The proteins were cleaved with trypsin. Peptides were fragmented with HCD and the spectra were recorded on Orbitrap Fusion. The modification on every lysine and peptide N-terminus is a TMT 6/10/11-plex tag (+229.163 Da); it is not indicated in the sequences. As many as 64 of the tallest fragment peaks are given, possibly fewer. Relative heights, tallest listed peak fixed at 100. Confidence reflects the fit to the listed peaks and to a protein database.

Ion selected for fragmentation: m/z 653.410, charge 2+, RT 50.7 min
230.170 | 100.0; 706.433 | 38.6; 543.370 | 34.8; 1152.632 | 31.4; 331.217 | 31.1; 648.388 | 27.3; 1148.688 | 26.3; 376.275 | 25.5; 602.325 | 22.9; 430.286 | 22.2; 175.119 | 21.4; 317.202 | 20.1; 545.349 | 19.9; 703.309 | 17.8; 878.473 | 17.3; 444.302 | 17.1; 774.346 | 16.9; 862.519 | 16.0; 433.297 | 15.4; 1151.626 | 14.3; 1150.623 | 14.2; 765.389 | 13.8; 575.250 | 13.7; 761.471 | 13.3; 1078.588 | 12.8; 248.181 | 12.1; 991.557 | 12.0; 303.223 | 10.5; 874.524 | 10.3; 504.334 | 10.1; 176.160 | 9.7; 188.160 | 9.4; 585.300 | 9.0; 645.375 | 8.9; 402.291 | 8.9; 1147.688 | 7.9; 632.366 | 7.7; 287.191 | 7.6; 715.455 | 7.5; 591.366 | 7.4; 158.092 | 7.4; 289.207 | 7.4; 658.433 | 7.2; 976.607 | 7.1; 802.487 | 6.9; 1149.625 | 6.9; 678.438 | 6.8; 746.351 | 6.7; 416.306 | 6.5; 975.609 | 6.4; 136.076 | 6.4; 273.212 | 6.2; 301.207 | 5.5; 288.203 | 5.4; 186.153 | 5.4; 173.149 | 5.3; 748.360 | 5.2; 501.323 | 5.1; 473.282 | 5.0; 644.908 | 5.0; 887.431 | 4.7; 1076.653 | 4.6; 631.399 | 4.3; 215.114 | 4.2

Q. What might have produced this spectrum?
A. TITLGSAGK (secure, 99%)

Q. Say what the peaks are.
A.
230.170,whole tag
303.223,a1
331.217,b1
376.275,y1
416.306,a2
433.297,y2
444.302,b2
504.334,y3
545.349,b3
591.366,y4
648.388,y5
658.433,b4
715.455,b5
761.471,y6
802.487,b6
862.519,y7
975.609,y8
976.607,y8 M+1